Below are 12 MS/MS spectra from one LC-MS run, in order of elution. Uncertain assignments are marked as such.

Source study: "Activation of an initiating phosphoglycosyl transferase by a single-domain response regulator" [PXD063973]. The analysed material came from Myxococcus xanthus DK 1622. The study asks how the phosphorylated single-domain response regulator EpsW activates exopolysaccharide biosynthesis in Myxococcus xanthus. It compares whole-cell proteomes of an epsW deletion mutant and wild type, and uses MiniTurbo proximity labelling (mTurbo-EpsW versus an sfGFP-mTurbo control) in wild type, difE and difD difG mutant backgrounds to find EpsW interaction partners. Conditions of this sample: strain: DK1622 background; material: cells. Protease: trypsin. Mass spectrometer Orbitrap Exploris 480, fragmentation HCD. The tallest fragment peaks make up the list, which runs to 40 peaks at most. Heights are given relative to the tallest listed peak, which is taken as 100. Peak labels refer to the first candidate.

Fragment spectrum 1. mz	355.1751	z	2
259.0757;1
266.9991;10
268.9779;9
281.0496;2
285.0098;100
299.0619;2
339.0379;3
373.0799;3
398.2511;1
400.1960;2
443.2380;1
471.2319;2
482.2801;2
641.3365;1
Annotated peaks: no ion series assigned
Top hit: not identified

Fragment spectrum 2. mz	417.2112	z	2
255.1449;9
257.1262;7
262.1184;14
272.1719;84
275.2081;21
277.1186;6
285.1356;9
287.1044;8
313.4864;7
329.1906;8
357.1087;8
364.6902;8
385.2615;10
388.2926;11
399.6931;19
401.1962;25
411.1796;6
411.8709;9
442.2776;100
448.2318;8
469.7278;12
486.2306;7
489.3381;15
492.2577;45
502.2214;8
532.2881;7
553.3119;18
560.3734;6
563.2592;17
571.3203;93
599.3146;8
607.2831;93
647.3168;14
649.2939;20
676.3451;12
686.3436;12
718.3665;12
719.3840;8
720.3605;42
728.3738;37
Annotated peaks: 255.1449: y2-NH3, 272.1719: y2, 385.2615: y3, 442.2776: y4, 553.3119: y5-H2O, 571.3203: y5
Top hit: DFEGLPR (0.85)

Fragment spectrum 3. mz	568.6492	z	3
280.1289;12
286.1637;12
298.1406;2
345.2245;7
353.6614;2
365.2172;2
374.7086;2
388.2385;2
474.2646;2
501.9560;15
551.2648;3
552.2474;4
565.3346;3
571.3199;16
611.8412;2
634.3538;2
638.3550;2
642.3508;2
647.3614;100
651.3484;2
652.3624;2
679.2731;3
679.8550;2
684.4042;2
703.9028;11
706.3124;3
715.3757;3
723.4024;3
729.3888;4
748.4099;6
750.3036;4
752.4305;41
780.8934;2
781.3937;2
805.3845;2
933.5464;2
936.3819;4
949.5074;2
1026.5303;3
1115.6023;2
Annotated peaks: no ion series assigned
Top hit: unknown

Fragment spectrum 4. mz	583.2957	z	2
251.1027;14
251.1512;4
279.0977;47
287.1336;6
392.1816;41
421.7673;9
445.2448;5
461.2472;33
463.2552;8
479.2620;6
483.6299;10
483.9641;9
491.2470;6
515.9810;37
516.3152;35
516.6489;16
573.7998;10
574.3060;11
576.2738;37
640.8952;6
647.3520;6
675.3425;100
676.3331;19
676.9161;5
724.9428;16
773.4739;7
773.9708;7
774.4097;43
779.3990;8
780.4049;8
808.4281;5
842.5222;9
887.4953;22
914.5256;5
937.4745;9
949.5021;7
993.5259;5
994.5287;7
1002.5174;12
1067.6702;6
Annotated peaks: no ion series assigned
Top hit: no reliable match

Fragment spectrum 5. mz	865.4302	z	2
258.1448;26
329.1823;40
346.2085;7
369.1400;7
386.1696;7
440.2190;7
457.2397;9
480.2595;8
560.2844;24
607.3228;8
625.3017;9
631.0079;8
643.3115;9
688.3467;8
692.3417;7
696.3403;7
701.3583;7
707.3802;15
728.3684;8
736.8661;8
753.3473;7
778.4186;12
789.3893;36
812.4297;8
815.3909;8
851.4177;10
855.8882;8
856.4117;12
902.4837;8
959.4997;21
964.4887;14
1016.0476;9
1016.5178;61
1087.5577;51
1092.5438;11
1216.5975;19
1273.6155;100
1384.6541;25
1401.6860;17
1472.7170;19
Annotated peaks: no ion series assigned
Top hit: none found

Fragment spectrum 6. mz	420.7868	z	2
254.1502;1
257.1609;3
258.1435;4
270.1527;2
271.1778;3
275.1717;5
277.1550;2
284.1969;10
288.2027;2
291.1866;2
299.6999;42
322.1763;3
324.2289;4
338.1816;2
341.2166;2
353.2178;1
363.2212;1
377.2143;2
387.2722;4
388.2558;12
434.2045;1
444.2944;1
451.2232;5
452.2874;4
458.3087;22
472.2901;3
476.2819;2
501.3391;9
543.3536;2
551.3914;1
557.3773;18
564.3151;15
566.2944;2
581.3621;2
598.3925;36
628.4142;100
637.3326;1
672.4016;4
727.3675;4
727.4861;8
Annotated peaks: 271.1778: y2-NH3, 284.1969: b3, 288.2027: y2, 341.2166: int. VAVA, 387.2722: y3, 458.3087: y4, 557.3773: y5, 628.4142: y6, 727.4861: y7
Top hit: LVAVAVIR (0.95)

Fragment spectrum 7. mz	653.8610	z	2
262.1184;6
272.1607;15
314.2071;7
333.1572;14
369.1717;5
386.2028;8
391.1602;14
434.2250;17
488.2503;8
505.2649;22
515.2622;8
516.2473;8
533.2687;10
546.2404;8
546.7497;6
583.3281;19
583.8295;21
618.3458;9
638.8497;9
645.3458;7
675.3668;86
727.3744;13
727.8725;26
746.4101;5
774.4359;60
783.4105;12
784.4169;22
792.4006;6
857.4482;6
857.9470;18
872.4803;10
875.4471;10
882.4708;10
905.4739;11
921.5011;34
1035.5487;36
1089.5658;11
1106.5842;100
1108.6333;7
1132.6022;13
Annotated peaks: no ion series assigned
Top hit: unidentified
Several fragments fit a peptide of similar m/z: TVANFVGLATGEK, 2+, precursor 653.86. Ions: 272.1607: b3, 386.2028: b4, 434.2250: y4, 505.2649: y5, 533.2687: b5, 618.3458: y6, 675.3668: y7, 774.4359: y8, 921.5011: y9, 1035.5487: y10, 1106.5842: y11

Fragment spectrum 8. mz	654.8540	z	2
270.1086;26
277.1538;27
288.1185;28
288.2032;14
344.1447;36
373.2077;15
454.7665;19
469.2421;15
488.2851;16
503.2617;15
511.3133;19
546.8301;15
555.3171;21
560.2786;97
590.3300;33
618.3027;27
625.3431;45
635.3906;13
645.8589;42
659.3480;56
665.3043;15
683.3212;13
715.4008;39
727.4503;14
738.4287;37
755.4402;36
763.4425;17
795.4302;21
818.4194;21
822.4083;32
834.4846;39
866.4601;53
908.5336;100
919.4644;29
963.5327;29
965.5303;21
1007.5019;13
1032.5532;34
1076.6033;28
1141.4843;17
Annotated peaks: 277.1538: b2, 618.3027: y5, 818.4194: y7, 919.4644: y8, 1032.5532: y9
Top hit: YLLTTVGWEAR (0.75)

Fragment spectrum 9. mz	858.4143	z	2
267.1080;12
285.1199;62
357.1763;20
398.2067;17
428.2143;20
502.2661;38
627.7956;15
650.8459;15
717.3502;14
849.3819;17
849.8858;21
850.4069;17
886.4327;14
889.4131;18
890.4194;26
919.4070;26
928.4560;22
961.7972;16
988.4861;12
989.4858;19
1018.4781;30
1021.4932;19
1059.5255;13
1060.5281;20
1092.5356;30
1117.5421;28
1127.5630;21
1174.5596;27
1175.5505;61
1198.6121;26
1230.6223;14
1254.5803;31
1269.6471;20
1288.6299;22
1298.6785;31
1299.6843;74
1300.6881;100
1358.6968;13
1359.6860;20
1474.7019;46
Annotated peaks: 627.7956: y10^2, 849.8858: precursor-NH3^2, 1254.5803: y10
Top hit: LSFNPTQLEEQC(cam)HI (0.35)

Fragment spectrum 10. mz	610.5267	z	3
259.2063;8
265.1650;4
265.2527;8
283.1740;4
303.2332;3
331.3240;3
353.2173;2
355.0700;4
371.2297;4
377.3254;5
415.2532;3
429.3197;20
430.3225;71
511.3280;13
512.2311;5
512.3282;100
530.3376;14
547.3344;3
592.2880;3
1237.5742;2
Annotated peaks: no ion series assigned
Top hit: unidentified

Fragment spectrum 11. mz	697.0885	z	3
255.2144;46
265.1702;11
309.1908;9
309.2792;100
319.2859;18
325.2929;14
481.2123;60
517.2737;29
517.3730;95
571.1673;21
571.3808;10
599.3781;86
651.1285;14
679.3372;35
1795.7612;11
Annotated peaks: no ion series assigned
Top hit: no reliable match

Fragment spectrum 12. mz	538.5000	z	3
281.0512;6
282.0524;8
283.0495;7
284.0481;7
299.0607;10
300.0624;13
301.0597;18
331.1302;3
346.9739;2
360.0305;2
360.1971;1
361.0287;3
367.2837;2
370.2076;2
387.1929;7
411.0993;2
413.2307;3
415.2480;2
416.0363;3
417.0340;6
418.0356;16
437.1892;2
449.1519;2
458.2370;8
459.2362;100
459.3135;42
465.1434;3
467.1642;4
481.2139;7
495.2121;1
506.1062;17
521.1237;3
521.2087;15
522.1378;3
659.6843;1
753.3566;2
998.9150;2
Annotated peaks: no ion series assigned
Top hit: unassigned